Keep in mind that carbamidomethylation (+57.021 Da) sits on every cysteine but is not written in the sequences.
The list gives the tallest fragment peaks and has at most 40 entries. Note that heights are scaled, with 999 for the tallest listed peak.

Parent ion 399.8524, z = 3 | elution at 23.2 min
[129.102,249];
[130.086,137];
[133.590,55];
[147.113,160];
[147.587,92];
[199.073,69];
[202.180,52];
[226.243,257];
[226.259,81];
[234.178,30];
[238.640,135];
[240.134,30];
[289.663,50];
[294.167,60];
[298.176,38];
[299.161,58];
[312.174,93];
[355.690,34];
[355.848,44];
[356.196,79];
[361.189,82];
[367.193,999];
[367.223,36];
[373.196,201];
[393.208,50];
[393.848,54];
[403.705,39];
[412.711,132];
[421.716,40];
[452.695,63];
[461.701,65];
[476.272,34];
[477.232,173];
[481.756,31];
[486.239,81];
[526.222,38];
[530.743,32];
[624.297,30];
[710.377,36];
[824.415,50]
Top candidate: HRLS[Phospho]FSNEK [99%]
Molecular formula: C48H77N16O18P
Fragment annotation:
  147.11 y1 +K
  477.23 y4 +SNE
  624.30 y5 +F
  452.70 y7++ +LS[Phospho]
  530.74 y8++ +R
  294.17 b2 +HR
  147.59 b2++
  461.70 b7++
  526.22 b8++ +E
  129.10 y1-H2O
  130.09 y1-NH3
  403.71 y7-H3PO4++
  481.76 y8-H3PO4++
  476.27 b4-H3PO4
  238.64 b4-H3PO4++
  312.17 b5-H3PO4++
  710.38 b6-H3PO4
  355.69 b6-H3PO4++
  824.42 b7-H3PO4
  412.71 b7-H3PO4++
  367.19 parent-H3PO4+++
  393.85 parent-H2O+++

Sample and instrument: Sample species: Arabidopsis thaliana. Conditions of this sample: strain: Col-0; genotype: wild type; material: root; treatment: abscisic acid (ABA); dose: 50 µM; time: 0 min; extract: phosphopeptide enrichment (HAMMOC). enzyme=trypsin. Setup: Q Exactive, HCD.